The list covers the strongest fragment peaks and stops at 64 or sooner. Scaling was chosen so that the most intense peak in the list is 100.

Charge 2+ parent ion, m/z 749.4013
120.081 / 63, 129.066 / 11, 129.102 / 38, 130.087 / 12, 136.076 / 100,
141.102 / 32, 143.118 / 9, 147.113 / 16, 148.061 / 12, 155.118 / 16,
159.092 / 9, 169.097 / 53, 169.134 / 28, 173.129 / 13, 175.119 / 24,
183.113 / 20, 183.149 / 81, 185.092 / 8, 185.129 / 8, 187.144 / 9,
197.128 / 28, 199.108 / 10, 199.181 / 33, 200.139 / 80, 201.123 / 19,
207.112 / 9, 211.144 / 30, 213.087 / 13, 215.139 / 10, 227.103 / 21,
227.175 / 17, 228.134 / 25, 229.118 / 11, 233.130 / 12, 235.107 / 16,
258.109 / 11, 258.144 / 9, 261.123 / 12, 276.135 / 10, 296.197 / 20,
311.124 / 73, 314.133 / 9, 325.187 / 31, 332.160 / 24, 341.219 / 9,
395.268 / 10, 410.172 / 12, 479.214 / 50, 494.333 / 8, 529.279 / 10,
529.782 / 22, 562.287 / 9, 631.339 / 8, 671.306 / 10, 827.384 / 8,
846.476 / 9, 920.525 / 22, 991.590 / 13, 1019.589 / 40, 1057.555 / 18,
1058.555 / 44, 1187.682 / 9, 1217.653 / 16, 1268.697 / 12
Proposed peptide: KGPAPLNLEVPAYE (moderate)
Precursor neutral mass: 1496.788 Da
Fragment assignments: y_1 +E at 148.061; y_2 +Y at 311.124; y_4 +PA at 479.214; b_9 at 920.525; b_10 +V at 1019.589; b_12 +PA at 1187.682; b_2-NH3 at 169.097; a_10 at 991.590; int. PLN at 325.187; int. PAY at 332.160; int. LNL at 341.219; imm(Y) at 136.076

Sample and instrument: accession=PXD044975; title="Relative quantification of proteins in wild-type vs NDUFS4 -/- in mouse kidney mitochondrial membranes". The analysed material came from Mus musculus. Kidney mitochondrial membranes (20 µg) digested with trypsin in 0.5% deoxycholate for 48 h; deoxycholate removed by ethyl acetate extraction; nano C18 reverse-phase LC, 84 min gradient; Q Exactive Plus, HCD top-10 DDA, label-free. Conditions of this sample: material: kidney mitochondrial membranes; genotype: Ndufs4 knockout (-/-); health: Leigh syndrome model; time: age 4-5 weeks. Protein cleavage by trypsin. MS/MS fragmentation: HCD.